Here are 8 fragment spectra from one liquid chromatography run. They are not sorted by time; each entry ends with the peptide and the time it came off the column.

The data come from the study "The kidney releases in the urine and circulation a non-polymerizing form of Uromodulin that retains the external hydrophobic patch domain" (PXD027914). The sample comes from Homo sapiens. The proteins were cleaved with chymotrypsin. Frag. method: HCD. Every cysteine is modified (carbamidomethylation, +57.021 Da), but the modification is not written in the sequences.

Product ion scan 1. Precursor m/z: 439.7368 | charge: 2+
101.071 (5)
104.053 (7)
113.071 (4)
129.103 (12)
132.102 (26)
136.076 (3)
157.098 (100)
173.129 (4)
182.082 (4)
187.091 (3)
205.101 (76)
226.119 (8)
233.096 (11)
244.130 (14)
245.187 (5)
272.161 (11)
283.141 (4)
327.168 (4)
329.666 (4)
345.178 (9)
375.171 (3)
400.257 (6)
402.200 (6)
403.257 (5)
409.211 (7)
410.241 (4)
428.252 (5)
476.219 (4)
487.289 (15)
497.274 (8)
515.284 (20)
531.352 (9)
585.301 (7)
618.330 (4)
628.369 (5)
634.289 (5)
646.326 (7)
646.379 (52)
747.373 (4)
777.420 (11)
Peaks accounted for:
- 132.102: y1 +L
- 245.187: y2 +L
- 403.257: y4 +TG
- 531.352: y5 +K
- 646.379: y6 +D
- 777.420: y7 +M
- 233.096: b2 +TM
- 476.219: b4 +DK
- 634.289: b6 +TG
- 747.373: b7 +L
- 628.369: y6-H2O
- 205.101: a2
- 244.130: int. DK
- 272.161: int. TGL
- 327.168: int. DKT-H2O
- 345.178: int. DKT
- 375.171: int. MDK
- 400.257: int. KTGL
- 402.200: int. DKTG
- 104.053: imm M
Top hit: TMDKTGLL
Confidence in the match: 99%
Recorded at 32.3 min

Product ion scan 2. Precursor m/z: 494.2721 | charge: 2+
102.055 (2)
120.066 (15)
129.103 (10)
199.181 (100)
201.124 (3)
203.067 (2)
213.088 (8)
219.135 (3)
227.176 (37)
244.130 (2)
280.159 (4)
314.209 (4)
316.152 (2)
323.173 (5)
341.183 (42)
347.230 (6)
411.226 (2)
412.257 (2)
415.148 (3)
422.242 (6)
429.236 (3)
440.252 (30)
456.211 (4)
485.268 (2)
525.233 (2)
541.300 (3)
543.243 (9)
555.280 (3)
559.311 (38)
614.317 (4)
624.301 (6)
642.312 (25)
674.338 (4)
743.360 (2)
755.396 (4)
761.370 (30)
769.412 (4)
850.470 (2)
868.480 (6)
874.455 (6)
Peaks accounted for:
- 120.066: y1 +T
- 219.135: y2 +V
- 347.230: y3 +K
- 559.311: y5 +PD
- 280.159: y5 2+
- 674.338: y6 +D
- 761.370: y7 +S
- 874.455: y8 +L
- 227.176: b2 +LL
- 314.209: b3 +S
- 429.236: b4 +D
- 769.412: b7 +PDK
- 868.480: b8 +V
- 102.055: y1-H2O
- 201.124: y2-H2O
- 541.300: y5-H2O
- 743.360: y7-H2O
- 411.226: b4-H2O
- 850.470: b8-H2O
- 199.181: a2
- 485.268: precursor-H2O 2+
- 203.067: int. SD
- 213.088: int. DP
- 244.130: int. DK
- 316.152: int. LSD
- 341.183: int. PDK
- 415.148: int. SDPD
- 440.252: int. PDKV
- 456.211: int. DPDK
Top hit: LLSDPDKVT
Confidence in the match: 99%
Recorded at 26.2 min

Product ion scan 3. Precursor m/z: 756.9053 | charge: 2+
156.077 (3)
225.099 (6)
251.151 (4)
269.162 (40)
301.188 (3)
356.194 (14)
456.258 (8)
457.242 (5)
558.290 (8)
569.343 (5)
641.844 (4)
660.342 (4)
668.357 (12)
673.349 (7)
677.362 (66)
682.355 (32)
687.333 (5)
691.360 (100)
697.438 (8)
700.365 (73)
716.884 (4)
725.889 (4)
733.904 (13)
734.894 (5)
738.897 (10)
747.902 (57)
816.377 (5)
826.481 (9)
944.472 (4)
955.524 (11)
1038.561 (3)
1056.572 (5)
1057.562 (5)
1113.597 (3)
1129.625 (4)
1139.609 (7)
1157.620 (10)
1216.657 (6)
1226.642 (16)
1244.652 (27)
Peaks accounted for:
- 269.162: y2 +HL
- 356.194: y3 +S
- 457.242: y4 +T
- 558.290: y5 +T
- 687.333: y6 +E
- 816.377: y7 +E
- 944.472: y8 +K
- 1057.562: y9 +I
- 456.258: b4
- 569.343: b5 +I
- 697.438: b6 +K
- 826.481: b7 +E
- 955.524: b8 +E
- 1056.572: b9 +T
- 1157.620: b10 +T
- 1244.652: b11 +S
- 691.360: b12 2+ +H
- 251.151: y2-H2O
- 1038.561: b9-H2O
- 1139.609: b10-H2O
- 1226.642: b11-H2O
- 682.355: b12-H2O 2+
- 1129.625: a10
- 1216.657: a11
- 747.902: precursor-H2O 2+
- 225.099: int. SH
Top hit: RIGEIKEETTSHL
Confidence in the match: 99%
Recorded at 20.0 min

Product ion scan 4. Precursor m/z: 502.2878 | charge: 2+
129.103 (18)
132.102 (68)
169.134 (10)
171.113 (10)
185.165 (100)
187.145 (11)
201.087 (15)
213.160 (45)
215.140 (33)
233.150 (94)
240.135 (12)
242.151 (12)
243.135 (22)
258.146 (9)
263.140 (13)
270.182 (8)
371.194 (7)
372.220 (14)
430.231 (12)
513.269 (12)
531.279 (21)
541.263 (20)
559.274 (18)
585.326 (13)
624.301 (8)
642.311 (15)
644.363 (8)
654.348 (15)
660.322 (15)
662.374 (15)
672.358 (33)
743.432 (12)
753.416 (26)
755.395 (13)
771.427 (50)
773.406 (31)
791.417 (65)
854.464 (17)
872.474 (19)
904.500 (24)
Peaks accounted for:
- 132.102: y1 +L
- 233.150: y2 +T
- 662.374: y6
- 791.417: y7 +E
- 904.500: y8 +L
- 213.160: b2 +VL
- 585.326: b5 +EKD
- 672.358: b6 +S
- 771.427: b7 +V
- 872.474: b8 +T
- 215.140: y2-H2O
- 644.363: y6-H2O
- 773.406: y7-H2O
- 654.348: b6-H2O
- 753.416: b7-H2O
- 854.464: b8-H2O
- 185.165: a2
- 743.432: a7
- 240.135: int. EK-H2O
- 243.135: int. LE
- 258.146: int. EK
- 430.231: int. KDSV
Top hit: VLEKDSVTL
Confidence in the match: 99%
Recorded at 37.7 min

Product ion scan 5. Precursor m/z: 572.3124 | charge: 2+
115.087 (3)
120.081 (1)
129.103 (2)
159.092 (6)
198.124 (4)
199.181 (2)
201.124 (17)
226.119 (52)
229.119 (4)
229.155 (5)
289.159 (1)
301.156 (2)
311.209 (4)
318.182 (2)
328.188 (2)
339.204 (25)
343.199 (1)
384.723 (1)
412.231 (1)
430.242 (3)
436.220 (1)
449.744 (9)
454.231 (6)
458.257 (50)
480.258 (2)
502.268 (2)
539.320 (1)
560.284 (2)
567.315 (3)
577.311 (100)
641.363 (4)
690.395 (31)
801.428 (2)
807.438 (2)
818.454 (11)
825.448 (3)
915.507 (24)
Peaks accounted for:
- 480.258: y4
- 577.311: y5 +P
- 289.159: y5 2+
- 690.395: y6 +I
- 818.454: y7 +Q
- 915.507: y8 +P
- 458.257: y8 2+
- 229.119: b2 +DL
- 454.231: b4 +PQ
- 567.315: b5 +I
- 560.284: y5-NH3
- 801.428: y7-NH3
- 449.744: y8-NH3 2+
- 436.220: b4-H2O
- 201.124: a2
- 539.320: a5
- 198.124: int. PQ-CO
- 226.119: int. PQ
- 339.204: int. LPQ
- 412.231: int. PASR
- 120.081: imm F
Top hit: DLPQIPASRF
Confidence in the match: 99%
Recorded at 82.6 min

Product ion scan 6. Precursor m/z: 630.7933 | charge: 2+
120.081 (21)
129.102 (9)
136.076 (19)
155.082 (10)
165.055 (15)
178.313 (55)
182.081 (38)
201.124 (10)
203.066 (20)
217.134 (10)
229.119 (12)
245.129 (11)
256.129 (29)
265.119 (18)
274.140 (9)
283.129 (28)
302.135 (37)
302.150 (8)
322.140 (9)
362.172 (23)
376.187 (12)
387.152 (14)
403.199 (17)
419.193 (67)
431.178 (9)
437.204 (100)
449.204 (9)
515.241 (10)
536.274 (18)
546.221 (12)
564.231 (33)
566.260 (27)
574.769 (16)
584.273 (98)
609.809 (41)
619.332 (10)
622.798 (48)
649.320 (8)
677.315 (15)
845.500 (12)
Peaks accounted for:
- 182.081: y1 +Y
- 283.129: y2 +T
- 437.204: y4 +PG
- 584.273: y5 +F
- 203.066: b2 +SD
- 302.135: b3 +V
- 449.204: b4 +F
- 564.231: b5 +D
- 677.315: b6 +I
- 265.119: y2-H2O
- 322.140: y3-H2O
- 419.193: y4-H2O
- 566.260: y5-H2O
- 546.221: b5-H2O
- 274.140: a3
- 649.320: a6
- 155.082: int. PG
- 201.124: int. DI-CO
- 217.134: int. FP-CO
- 229.119: int. DI
- 245.129: int. FP
- 256.129: int. PGT
- 302.150: int. FPG
- 362.172: int. DVF
- 376.187: int. FDI
- 403.199: int. FPGT
- 120.081: imm F
- 136.076: imm Y
Top hit: SDVFDIFPGTY
Confidence in the match: 99%
Recorded at 151.4 min

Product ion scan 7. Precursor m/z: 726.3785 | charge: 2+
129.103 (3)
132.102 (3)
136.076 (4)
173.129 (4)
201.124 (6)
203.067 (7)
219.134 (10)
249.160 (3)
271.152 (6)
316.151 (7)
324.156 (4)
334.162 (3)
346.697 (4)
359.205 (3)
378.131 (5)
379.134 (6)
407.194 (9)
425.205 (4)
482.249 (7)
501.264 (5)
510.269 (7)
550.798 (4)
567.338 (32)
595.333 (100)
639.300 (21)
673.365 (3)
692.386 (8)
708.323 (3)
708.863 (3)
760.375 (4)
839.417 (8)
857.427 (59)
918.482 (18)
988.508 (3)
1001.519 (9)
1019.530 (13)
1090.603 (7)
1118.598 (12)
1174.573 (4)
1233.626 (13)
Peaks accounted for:
- 132.102: y1 +L
- 219.134: y2 +S
- 334.162: y3 +D
- 760.375: y7
- 857.427: y8 +P
- 271.152: b2 +RN
- 482.249: b4 +PN
- 595.333: b5 +L
- 692.386: b6 +P
- 346.697: b6 2+
- 918.482: b8 +PE
- 1019.530: b9 +T
- 510.269: b9 2+
- 1118.598: b10 +V
- 1233.626: b11 +D
- 201.124: y2-H2O
- 316.151: y3-H2O
- 839.417: y8-H2O
- 1001.519: b9-H2O
- 501.264: b9-H2O 2+
- 550.798: b10-H2O 2+
- 567.338: a5
- 1090.603: a10
- 203.067: int. DS
- 324.156: int. PPE
- 425.205: int. PPET
- 639.300: int. PPETVD
Top hit: RNPNLPPETVDSL
Confidence in the match: 99%
Recorded at 59.5 min

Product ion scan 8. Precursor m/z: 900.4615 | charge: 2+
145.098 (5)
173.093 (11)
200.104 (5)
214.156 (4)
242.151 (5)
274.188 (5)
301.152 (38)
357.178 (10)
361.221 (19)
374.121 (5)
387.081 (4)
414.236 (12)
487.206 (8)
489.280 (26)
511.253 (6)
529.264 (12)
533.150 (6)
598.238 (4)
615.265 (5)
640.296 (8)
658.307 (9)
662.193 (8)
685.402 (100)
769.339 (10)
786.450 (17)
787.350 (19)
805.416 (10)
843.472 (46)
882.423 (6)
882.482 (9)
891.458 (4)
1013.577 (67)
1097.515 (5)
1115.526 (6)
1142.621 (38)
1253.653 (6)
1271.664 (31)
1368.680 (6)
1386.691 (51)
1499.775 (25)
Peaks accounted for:
- 274.188: y2 +RV
- 361.221: y3 +S
- 489.280: y4 +Q
- 685.402: y6 +PV
- 786.450: y7 +T
- 843.472: y8 +G
- 1013.577: y10 +LG
- 1142.621: y11 +E
- 1271.664: y12 +E
- 1386.691: y13 +D
- 1499.775: y14 +L
- 173.093: b2 +TA
- 301.152: b3 +Q
- 414.236: b4 +L
- 529.264: b5 +D
- 658.307: b6 +E
- 787.350: b7 +E
- 1115.526: b11
- 882.482: y9-H2O
- 1253.653: y12-H2O
- 1368.680: y13-H2O
- 805.416: y15-H2O 2+
- 511.253: b5-H2O
- 640.296: b6-H2O
- 769.339: b7-H2O
- 882.423: b8-H2O
- 1097.515: b11-H2O
- 145.098: a2
- 891.458: precursor-H2O 2+
- 200.104: int. AQ
- 214.156: int. QL-CO
- 242.151: int. QL
- 357.178: int. QLD
- 374.121: int. DEE
- 487.206: int. LDEE
Top hit: TAQLDEELGGTPVQSRV
Confidence in the match: 99%
Recorded at 65.7 min